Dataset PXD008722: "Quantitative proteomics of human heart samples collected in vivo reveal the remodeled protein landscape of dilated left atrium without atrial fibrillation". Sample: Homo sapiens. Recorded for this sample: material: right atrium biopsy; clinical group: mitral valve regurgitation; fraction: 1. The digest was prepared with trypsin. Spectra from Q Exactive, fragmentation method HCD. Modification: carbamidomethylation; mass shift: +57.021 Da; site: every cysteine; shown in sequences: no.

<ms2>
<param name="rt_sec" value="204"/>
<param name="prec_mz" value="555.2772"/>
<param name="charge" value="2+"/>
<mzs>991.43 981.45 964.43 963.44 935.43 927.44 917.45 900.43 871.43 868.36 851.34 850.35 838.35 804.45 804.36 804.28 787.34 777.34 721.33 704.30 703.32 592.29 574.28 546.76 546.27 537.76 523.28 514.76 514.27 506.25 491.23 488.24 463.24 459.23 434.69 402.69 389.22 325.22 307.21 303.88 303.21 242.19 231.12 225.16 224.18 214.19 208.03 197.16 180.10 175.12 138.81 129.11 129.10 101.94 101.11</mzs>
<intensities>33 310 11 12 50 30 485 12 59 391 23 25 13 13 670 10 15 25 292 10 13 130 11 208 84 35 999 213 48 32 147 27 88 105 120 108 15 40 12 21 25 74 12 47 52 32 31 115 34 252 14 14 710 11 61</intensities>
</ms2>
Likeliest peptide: KLM[+15.9949]EECKR 0.99
Mods: oxidation on M3; Calculated monoisotopic mass: 1108.5369 Da; Precursor mass error: +2.7 ppm; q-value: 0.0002; Protein: Vesicle-associated membrane protein-associated protein A (VAPA, Q9P0L0)
Annotated peaks: y1 at 175.12 | y2 at 303.21 | y3 at 463.24 | y4 at 592.29 | y5 at 721.33 | y6 at 868.36 | y6 2+ at 434.69 | y7 at 981.45 | y7 2+ at 491.23 | b2 at 242.19 | b3 at 389.22 | b7 at 935.43 | y4-H2O at 574.28 | y5-H2O at 703.32 | y5-NH3 at 704.30 | y6-CH4SO at 804.36 | y6-H2O at 850.35 | y6-NH3 at 851.34 | y6-CH4SO 2+ at 402.69 | y7-CH4SO at 917.45 | y7-H2O at 963.44 | y7-NH3 at 964.43 | y7-CH4SO 2+ at 459.23 | b2-H2O at 224.18 | b2-NH3 at 225.16 | b3-CH4SO at 325.22 | b7-CH4SO at 871.43 | a1 at 101.11 | a2 at 214.19 | precursor-CH4SO 2+ at 523.28 | precursor-H2O 2+ at 546.27 | precursor-NH3 2+ at 546.76